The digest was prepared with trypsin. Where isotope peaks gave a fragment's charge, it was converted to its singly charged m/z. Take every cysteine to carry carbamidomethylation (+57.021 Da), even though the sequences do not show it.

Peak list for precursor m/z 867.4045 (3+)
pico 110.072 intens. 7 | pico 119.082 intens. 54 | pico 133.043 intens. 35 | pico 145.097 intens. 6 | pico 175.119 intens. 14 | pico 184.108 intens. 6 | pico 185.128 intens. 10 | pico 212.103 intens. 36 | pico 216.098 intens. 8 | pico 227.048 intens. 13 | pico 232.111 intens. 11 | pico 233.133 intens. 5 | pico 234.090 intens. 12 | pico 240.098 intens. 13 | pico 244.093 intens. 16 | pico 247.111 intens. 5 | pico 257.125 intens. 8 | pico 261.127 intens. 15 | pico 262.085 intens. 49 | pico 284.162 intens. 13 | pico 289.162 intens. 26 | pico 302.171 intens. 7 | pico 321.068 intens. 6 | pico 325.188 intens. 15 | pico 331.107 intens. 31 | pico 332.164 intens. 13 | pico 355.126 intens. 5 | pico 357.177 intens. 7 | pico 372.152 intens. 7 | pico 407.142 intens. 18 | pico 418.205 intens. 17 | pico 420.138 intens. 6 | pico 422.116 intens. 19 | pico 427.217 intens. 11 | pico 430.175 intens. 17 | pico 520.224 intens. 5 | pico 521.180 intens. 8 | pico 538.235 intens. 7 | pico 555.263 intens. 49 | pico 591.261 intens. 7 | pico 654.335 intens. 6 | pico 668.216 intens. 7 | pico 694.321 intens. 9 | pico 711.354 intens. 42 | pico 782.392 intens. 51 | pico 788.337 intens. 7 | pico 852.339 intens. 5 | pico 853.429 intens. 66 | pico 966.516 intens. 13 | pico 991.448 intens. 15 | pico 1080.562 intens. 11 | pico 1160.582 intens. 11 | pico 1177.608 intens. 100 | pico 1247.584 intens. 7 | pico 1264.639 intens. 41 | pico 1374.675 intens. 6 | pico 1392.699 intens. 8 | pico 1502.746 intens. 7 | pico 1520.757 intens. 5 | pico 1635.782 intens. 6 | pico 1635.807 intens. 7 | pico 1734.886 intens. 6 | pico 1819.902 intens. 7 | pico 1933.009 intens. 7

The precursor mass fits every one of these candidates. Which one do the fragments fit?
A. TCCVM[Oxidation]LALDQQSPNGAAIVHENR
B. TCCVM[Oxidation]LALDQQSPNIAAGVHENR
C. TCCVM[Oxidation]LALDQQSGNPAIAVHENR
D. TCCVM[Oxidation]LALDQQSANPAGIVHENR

Answer: B
Totals of matched b and y ions: 19 for A, 22 for B, 17 for C and 17 for D.

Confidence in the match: 99%
Labelled peaks:
ion	m/z
immonium H	110.072
immonium C(cam)	133.043
y1	175.119
internal PN-CO	184.108
internal LA	185.128
internal PN	212.103
internal QS	216.098
internal M[Oxidation]L-CO	233.133
a2	234.090
internal DQ	244.093
internal VM[Oxidation]	247.111
internal QQ	257.125
internal M[Oxidation]L	261.127
b2	262.085
y2	289.162
internal CC	321.068
internal PNI	325.188
internal M[Oxidation]LA	332.164
internal LDQ	357.177
internal DQQ	372.152
internal CVM[Oxidation]	407.142
y3	418.205
internal CCV	420.138
b3	422.116
y8²⁺	427.217
internal CVM[Oxidation]L	520.224
b4	521.180
y4-NH3	538.235
y4	555.263
y5	654.335
b5	668.216
y6-NH3	694.321
y6	711.354
y7	782.392
b7	852.339
y8	853.429
y9	966.516
y10	1080.562
y11-NH3	1160.582
y11	1177.608
y12	1264.639
y13-H2O	1374.675
y13	1392.699
y14-H2O	1502.746
y14	1520.757
y15	1635.782
y17	1819.902